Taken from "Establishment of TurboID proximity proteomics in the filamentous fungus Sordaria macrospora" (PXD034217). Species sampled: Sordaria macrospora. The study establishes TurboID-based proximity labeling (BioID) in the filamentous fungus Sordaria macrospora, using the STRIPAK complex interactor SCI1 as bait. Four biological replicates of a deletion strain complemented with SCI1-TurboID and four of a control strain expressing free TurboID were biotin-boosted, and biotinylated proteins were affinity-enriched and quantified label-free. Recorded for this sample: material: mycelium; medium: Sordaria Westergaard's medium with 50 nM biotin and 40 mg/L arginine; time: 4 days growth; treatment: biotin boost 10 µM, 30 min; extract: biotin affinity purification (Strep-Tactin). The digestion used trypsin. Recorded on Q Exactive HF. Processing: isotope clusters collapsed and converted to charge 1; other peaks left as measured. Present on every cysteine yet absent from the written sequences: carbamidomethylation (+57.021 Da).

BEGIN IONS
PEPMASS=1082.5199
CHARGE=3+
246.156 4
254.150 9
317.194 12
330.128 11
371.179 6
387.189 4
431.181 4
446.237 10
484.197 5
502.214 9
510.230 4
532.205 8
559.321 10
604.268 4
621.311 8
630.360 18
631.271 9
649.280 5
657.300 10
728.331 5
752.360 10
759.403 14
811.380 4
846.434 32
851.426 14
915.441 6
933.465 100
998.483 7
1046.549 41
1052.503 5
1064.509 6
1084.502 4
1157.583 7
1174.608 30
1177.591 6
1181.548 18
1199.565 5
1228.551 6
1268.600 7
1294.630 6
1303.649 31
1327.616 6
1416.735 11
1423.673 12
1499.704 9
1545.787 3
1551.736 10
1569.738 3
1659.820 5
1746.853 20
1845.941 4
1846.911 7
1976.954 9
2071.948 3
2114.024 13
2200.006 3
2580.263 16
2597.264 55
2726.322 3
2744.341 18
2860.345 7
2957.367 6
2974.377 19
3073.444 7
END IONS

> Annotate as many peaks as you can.
933.47 -> y9+; 2597.26 -> y23+; 1046.55 -> y10+; 846.43 -> y8+; 1303.65 -> y12+; 1174.61 -> y11+; 1746.85 -> y16+; 2974.38 -> y26+; 2744.34 -> y24+; 630.36 -> y6+; 2580.26 -> y23-NH3+; 759.40 -> y7+; 2114.02 -> y19+; 317.19 -> y3+; 330.13 -> int(VDD); 1416.74 -> y13+; 446.24 -> y4+; 752.36 -> int(PLCIHM); 559.32 -> y5+; 254.15 -> b3-H2O+; 1499.70 -> b13+; 631.27 -> b6-H2O+; 502.21 -> b5+; 1976.95 -> y18+; 1157.58 -> y11-NH3+; 3073.44 -> y27+; 2957.37 -> y26-NH3+; 649.28 -> b6+; 728.33 -> b7-H2O+; 1659.82 -> y15+; 431.18 -> int(TVDD); 387.19 -> b4+; 246.16 -> y2+; 2726.32 -> y24-H2O+; 2071.95 -> b18+; 1545.79 -> y14+; 2200.01 -> b19+

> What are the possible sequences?
ATVDDFPLCIHMVSNELEQLSSEALEAAR (0.99)

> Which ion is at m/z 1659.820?
m/z 1659.820, ion y15+, the last 15 residues (NELEQLSSEALEAAR), charge 1+.

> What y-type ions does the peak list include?
y2, y3, y4, y5, y6, y7, y8, y9, y10, y11, y12, y13, y14, y15, y16, y18, y19, y23, y24, y26 and y27.